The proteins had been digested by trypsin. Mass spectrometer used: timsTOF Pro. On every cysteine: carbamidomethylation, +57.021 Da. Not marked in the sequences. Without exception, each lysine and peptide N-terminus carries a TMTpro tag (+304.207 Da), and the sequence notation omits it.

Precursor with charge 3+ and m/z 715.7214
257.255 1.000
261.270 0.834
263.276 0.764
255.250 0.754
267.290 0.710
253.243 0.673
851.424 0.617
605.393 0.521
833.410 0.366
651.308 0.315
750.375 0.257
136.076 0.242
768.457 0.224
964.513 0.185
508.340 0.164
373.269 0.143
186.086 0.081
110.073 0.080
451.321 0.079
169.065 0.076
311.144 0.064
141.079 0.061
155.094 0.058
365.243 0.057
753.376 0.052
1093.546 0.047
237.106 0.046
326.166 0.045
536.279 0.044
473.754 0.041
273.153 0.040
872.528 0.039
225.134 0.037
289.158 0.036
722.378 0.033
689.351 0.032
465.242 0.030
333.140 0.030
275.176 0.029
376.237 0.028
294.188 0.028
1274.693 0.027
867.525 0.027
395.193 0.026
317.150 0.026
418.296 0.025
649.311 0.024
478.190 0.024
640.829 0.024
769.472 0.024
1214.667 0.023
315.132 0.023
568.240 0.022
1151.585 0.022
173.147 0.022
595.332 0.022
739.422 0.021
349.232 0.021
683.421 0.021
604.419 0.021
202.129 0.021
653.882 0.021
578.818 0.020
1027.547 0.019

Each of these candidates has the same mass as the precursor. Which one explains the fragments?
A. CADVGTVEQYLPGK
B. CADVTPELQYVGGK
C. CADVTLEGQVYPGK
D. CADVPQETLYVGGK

Which one? C, CADVTLEGQVYPGK.

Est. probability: 99%
Fragment ions: 451.321 y1, 508.340 y2, 605.393 y3, 768.457 y4, 867.525 y5, 465.242 b1, 536.279 b2, 651.308 b3, 750.375 b4, 851.424 b5, 964.513 b6, 1093.546 b7, 833.410 b5-H2O, 722.378 a4, 315.132 int. EGQ, 136.076 immonium Y